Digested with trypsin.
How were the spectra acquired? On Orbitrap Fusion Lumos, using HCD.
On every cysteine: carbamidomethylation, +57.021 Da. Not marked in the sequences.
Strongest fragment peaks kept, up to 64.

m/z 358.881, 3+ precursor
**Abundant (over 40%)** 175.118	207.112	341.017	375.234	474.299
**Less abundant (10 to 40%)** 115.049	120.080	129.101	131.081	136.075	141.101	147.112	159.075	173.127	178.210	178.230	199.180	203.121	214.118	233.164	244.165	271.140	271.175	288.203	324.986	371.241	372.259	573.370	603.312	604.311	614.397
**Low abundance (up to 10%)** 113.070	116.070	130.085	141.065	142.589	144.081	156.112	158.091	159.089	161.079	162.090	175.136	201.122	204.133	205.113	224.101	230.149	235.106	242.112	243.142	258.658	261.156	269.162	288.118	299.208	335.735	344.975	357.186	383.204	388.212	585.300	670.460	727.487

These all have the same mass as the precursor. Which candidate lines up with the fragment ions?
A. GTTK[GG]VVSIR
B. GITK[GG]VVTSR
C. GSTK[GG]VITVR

Candidate A. Series b and y, matched ions: 6 for A, 1 for B and 2 for C.

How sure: very strong, 99%
Ions assigned:
y3 375.234
y1 175.118
y4 474.299
y2 288.203
y5 573.370
b2 159.075
a2 131.081
y2-17 271.175
y1-17 158.091
b3-18 242.112
b2-18 141.065